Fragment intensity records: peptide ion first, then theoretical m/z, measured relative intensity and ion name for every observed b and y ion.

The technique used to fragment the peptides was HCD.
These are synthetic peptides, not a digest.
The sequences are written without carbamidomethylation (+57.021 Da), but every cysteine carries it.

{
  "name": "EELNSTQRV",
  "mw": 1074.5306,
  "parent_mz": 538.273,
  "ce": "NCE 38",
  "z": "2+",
  "peak_mz": [118.086, 259.092, 274.187, 372.177, 402.246, 503.294, 590.326, 704.369, 817.453, 946.495, 958.459],
  "intensity": [1, 44, 15, 2, 24, 34, 76, 100, 55, 4, 1],
  "ion": ["y(1)", "b(2)", "y(2)", "b(3)", "y(3)", "y(4)", "y(5)", "y(6)", "y(7)", "y(8)", "b(8)"]
}

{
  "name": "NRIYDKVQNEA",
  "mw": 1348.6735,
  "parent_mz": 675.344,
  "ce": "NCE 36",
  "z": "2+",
  "peak_mz": [271.151, 384.235, 445.248, 509.277, 547.299, 662.326, 790.421, 889.489, 1017.548],
  "intensity": [19, 10, 11, 15, 17, 100, 40, 17, 19],
  "ion": ["b(2)", "b(3)", "b(7)^2", "b(8)^2", "b(4)", "b(5)", "b(6)", "b(7)", "b(8)"]
}

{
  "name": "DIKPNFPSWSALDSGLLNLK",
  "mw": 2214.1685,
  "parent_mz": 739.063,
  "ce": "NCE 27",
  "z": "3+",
  "peak_mz": [147.113, 229.118, 260.197, 357.213, 374.240, 406.719, 450.235, 486.790, 487.324, 543.274, 568.309, 586.790, 600.408, 622.309, 657.429, 658.864, 678.851, 715.377, 744.461, 750.906, 859.488, 881.462, 899.462, 921.475, 929.989, 972.572, 994.036, 1035.039, 1043.609, 1085.542, 1130.642, 1172.573, 1243.611, 1316.721, 1403.753],
  "intensity": [7, 11, 9, 8, 23, 4, 5, 6, 10, 6, 4, 5, 7, 9, 31, 3, 3, 31, 49, 9, 100, 13, 20, 5, 5, 53, 3, 3, 28, 9, 26, 5, 20, 4, 3],
  "ion": ["y(1)", "b(2)", "y(2)", "b(3)", "y(3)", "b(7)^2", "b(8)^2", "y(9)^2", "y(4)", "b(9)^2", "b(5)", "b(10)^2", "y(5)", "b(11)^2", "y(6)", "y(12)^2", "b(12)^2", "b(6)", "y(7)", "y(14)^2", "y(8)", "y(16)^2", "b(8)", "b(17)^2", "y(17)^2", "y(9)", "y(18)^2", "b(19)^2", "y(10)", "b(9)", "y(11)", "b(10)", "b(11)", "y(12)", "y(13)"]
}

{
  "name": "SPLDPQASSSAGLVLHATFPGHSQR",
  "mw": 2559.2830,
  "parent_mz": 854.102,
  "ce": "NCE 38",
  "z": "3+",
  "peak_mz": [175.119, 185.092, 298.176, 303.178, 390.210, 413.203, 510.256, 527.268, 569.281, 584.290, 625.823, 638.314, 675.357, 681.343, 709.352, 760.410, 795.929, 828.411, 839.445, 926.477, 929.459, 961.995, 1000.496, 1017.518, 1074.551, 1098.506, 1137.555, 1250.639, 1349.707, 1462.791, 1519.813, 1590.850, 1677.882, 1764.914, 1851.946],
  "intensity": [39, 87, 34, 10, 14, 88, 6, 12, 19, 14, 4, 6, 7, 100, 6, 5, 5, 40, 4, 13, 60, 7, 88, 6, 16, 6, 73, 46, 23, 5, 14, 6, 5, 4, 5],
  "ion": ["y(1)", "b(2)", "b(3)", "y(2)", "y(3)", "b(4)", "b(5)", "y(4)", "y(10)^2", "y(5)", "y(11)^2", "b(6)", "y(12)^2", "y(6)", "b(7)", "y(14)^2", "y(15)^2", "y(7)", "y(16)^2", "y(18)^2", "y(8)", "y(19)^2", "y(9)", "b(21)^2", "y(21)^2", "b(12)", "y(10)", "y(11)", "y(12)", "y(13)", "y(14)", "y(15)", "y(16)", "y(17)", "y(18)"]
}

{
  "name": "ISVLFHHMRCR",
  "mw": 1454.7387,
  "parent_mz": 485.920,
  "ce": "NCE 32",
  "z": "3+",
  "peak_mz": [175.119, 201.123, 300.192, 380.179, 448.708, 522.242, 578.784, 628.319, 641.321, 671.835, 759.350],
  "intensity": [15, 10, 3, 4, 7, 27, 44, 42, 2, 100, 2],
  "ion": ["y(1)", "b(2)", "b(3)", "y(5)^2", "y(6)^2", "y(7)^2", "y(8)^2", "y(9)^2", "b(10)^2", "y(10)^2", "y(5)"]
}

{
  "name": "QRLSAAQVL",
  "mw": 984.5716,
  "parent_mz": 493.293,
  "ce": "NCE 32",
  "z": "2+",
  "peak_mz": [132.102, 231.170, 278.664, 285.167, 314.182, 359.229, 378.212, 398.251, 427.746, 485.283, 556.320, 627.357, 755.416, 854.484],
  "intensity": [12, 17, 2, 2, 12, 1, 6, 1, 1, 3, 22, 43, 100, 8],
  "ion": ["y(1)", "y(2)", "b(5)^2", "b(2)", "b(6)^2", "y(3)", "b(7)^2", "b(3)", "b(8)^2", "b(4)", "b(5)", "b(6)", "b(7)", "b(8)"]
}

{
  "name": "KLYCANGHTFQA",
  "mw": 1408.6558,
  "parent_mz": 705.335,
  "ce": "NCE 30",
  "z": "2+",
  "peak_mz": [218.114, 242.186, 405.250, 472.724, 523.248, 660.310, 660.811, 944.441, 1005.421, 1192.557],
  "intensity": [21, 18, 51, 28, 58, 25, 100, 31, 15, 21],
  "ion": ["y(2)", "b(2)", "b(3)", "b(8)^2", "b(9)^2", "y(6)", "b(11)^2", "b(8)", "y(9)", "b(10)"]
}

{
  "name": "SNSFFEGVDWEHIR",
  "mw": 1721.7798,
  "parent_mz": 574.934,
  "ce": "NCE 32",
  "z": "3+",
  "peak_mz": [175.119, 202.082, 213.135, 277.656, 288.203, 289.114, 370.696, 425.262, 428.209, 436.183, 477.743, 506.254, 554.305, 570.775, 583.251, 644.309, 717.844, 740.384, 761.360, 818.381, 855.411, 954.479, 1011.501, 1140.543, 1287.612],
  "intensity": [30, 100, 5, 1, 25, 28, 18, 55, 28, 2, 8, 56, 48, 37, 1, 55, 10, 60, 9, 1, 84, 12, 69, 31, 11],
  "ion": ["y(1)", "b(2)", "y(3)^2", "y(4)^2", "y(2)", "b(3)", "y(5)^2", "y(3)", "y(6)^2", "b(4)", "y(7)^2", "y(8)^2", "y(4)", "y(9)^2", "b(5)", "y(10)^2", "y(11)^2", "y(5)", "y(12)^2", "y(13)^2", "y(6)", "y(7)", "y(8)", "y(9)", "y(10)"]
}

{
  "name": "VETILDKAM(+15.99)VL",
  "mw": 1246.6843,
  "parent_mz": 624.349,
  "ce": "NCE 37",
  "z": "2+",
  "peak_mz": [132.102, 229.118, 231.170, 330.166, 378.206, 443.250, 449.243, 556.334, 577.338, 692.365, 805.449, 870.493, 1017.529, 1019.581],
  "intensity": [8, 100, 14, 37, 5, 8, 3, 2, 12, 24, 42, 10, 9, 9],
  "ion": ["y(1)", "b(2)", "y(2)", "b(3)", "y(3)", "b(4)", "y(4)", "b(5)", "y(5)", "y(6)", "y(7)", "b(8)", "b(9)", "y(9)"]
}

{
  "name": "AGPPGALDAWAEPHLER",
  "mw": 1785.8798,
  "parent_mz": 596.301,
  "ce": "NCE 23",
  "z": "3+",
  "peak_mz": [129.066, 175.119, 226.119, 277.656, 304.162, 323.171, 326.182, 380.193, 390.704, 417.246, 426.222, 451.230, 519.262, 554.780, 564.314, 612.294, 651.357, 668.836, 679.341, 704.354, 732.865, 750.378, 780.400, 781.392, 829.918, 851.437, 858.429, 936.457, 1007.495, 1037.516, 1108.553, 1136.537, 1223.580],
  "intensity": [1, 1, 11, 1, 1, 4, 12, 2, 1, 1, 2, 3, 2, 2, 2, 4, 14, 6, 1, 3, 13, 1, 5, 100, 8, 6, 1, 1, 1, 3, 2, 1, 1],
  "ion": ["b(2)", "y(1)", "b(3)", "y(4)^2", "y(2)", "b(4)", "y(5)^2", "b(5)", "y(6)^2", "y(3)", "y(7)^2", "b(6)", "y(8)^2", "y(9)^2", "b(7)", "y(10)^2", "y(5)", "y(11)^2", "b(8)", "y(12)^2", "y(13)^2", "b(9)", "y(6)", "y(14)^2", "y(15)^2", "y(7)", "y(16)^2", "b(10)", "b(11)", "y(8)", "y(9)", "b(12)", "y(10)"]
}